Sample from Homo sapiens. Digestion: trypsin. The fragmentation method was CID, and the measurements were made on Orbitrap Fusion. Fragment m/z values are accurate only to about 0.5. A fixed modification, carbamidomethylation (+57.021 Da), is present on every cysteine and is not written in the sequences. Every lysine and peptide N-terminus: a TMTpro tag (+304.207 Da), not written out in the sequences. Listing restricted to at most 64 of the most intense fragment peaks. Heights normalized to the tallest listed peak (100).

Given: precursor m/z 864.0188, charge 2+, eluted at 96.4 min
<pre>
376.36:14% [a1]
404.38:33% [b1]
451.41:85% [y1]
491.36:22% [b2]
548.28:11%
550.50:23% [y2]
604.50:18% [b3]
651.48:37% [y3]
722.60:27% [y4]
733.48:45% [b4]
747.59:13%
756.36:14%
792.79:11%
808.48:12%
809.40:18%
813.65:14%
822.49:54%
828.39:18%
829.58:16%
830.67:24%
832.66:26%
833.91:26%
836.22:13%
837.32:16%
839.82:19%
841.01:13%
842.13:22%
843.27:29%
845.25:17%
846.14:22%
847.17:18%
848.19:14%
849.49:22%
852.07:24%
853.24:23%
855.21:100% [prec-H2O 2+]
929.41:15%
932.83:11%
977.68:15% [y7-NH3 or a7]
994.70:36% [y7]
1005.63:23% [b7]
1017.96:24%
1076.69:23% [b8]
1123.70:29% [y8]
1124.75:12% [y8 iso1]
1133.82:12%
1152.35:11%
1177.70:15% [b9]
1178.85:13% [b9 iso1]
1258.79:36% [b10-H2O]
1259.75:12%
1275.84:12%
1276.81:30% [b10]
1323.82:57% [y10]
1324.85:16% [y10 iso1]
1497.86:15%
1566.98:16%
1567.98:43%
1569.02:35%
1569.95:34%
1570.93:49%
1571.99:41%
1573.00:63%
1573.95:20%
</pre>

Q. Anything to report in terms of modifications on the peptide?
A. No, none to report.

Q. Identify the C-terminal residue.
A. Lysine, K.

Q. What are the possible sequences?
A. VSLEQGSATVK
Conf.: 0.99

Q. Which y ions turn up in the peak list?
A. y1, y2, y3, y4, y7, y8 and y10.